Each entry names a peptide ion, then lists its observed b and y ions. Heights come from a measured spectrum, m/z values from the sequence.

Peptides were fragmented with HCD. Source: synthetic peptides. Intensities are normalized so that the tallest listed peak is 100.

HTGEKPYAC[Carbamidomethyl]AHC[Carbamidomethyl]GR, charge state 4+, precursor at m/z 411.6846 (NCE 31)
546.229 [100%] y9++
497.703 [96%] y8++
392.171 [86%] y3+
364.488 [78%] y9+++
416.171 [73%] y7++
831.335 [59%] y7+
239.114 [53%] b2+
529.230 [53%] y4+
760.298 [48%] y6+
600.267 [43%] y5+
380.652 [38%] y6++
425.178 [38%] b4+
994.398 [24%] y8+
502.891 [23%] y13+++
265.119 [21%] y4++
232.140 [18%] y2+
553.273 [18%] b5+
296.135 [11%] b3+
300.637 [8%] y5++
469.208 [8%] y12+++
610.277 [8%] y10++
325.666 [7%] b6++
175.119 [6%] y1+
1091.451 [5%] y9+
442.717 [4%] b8++
558.251 [4%] b10++
522.732 [2%] b9++

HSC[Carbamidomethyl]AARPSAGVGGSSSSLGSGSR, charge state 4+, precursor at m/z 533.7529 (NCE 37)
463.226 [100%] y5+
576.310 [43%] y6+
604.783 [27%] b13++
498.227 [24%] b10++
547.762 [21%] b11++
663.342 [18%] y7+
406.204 [16%] y4+
648.299 [16%] b14++
605.280 [14%] b20+++
225.098 [13%] b2+
683.304 [12%] b6+
750.374 [9%] y8+
319.172 [8%] y3+
691.815 [8%] b15++
175.119 [6%] y1+
995.448 [4%] b10+
735.331 [3%] b16++
262.151 [2%] y2+
384.517 [2%] b12+++
837.406 [2%] y9+
1208.559 [2%] b13+
365.510 [1%] b11+++

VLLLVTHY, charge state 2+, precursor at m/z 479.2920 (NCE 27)
745.424 [100%] y6+
213.160 [65%] b2+
632.340 [52%] y5+
519.256 [35%] y4+
319.140 [29%] y2+
420.188 [26%] y3+
858.508 [18%] y7+
326.244 [16%] b3+
373.216 [3%] y6++
182.081 [2%] y1+
439.328 [2%] b4+

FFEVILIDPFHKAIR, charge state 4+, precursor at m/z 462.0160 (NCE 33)
434.761 [100%] y7++
424.187 [44%] b3+
492.275 [31%] y8++
295.144 [29%] b2+
624.394 [29%] y5+
312.701 [26%] y5++
487.335 [22%] y4+
523.255 [22%] b4+
868.515 [20%] y7+
548.817 [18%] y9++
386.235 [14%] y6++
605.359 [14%] y10++
771.462 [13%] y6+
359.240 [12%] y3+
175.119 [8%] y1+
983.542 [6%] y8+
636.339 [5%] b5+
288.203 [3%] y2+

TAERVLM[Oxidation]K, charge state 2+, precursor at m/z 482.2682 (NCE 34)
670.388 [100%] b6+
147.113 [51%] y1+
557.304 [35%] b5+
173.092 [32%] b2+
458.236 [29%] b4+
817.424 [29%] b7+
294.148 [28%] y2+
791.444 [28%] y6+
431.744 [12%] y7++
862.482 [11%] y7+
335.698 [8%] b6++
279.156 [7%] b5++
662.402 [7%] y5+
407.232 [6%] y3+
331.705 [4%] y5++
396.226 [3%] y6++
229.622 [2%] b4++

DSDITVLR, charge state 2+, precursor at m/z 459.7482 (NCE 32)
488.319 [100%] y4+
716.430 [66%] y6+
318.093 [58%] b3+
601.403 [37%] y5+
203.066 [35%] b2+
175.119 [31%] y1+
387.271 [17%] y3+
288.203 [11%] y2+
402.235 [4%] y7++
431.177 [2%] b4+
532.225 [2%] b5+

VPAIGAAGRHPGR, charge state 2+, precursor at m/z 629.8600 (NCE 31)
580.326 [100%] y12++
175.119 [47%] y1+
329.193 [36%] y3+
466.252 [35%] y4+
930.527 [35%] b10+
268.166 [28%] b3+
793.468 [27%] b9+
1084.601 [23%] b12+
878.470 [19%] y9+
531.799 [13%] y11++
197.128 [11%] b2+
1062.592 [9%] y11+
381.250 [7%] b4+

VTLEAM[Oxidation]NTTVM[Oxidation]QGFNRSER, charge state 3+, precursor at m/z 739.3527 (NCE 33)
887.404 [100%] y15++
951.925 [83%] y16++
201.123 [81%] b2+
977.461 [62%] b9+
1008.467 [57%] y17++
851.885 [53%] y14++
721.346 [49%] y12++
670.822 [43%] y11++
175.119 [38%] y1+
570.764 [19%] y9++
620.299 [17%] y10++
1058.991 [17%] y18++
443.250 [15%] b4+
433.217 [4%] y7++
993.486 [4%] y8+

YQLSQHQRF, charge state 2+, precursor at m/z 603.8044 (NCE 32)
915.480 [100%] y7+
802.395 [73%] y6+
292.129 [67%] b2+
587.305 [24%] y4+
715.363 [19%] y5+
450.246 [16%] y3+
458.243 [10%] y7++
322.187 [9%] y2+
522.273 [8%] y8++
405.213 [7%] b3+
401.701 [6%] y6++
1043.538 [6%] y8+
521.265 [5%] b8++
757.363 [5%] b6+
620.304 [2%] b5+

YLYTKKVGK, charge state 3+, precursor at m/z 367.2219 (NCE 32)
660.440 [100%] y6+
431.298 [79%] y4+
303.203 [74%] y3+
559.393 [64%] y5+
412.255 [62%] y7++
204.134 [58%] y2+
330.724 [30%] y6++
277.155 [27%] b2+
147.113 [26%] y1+
823.504 [19%] y7+
468.797 [16%] y8++
280.200 [4%] y5++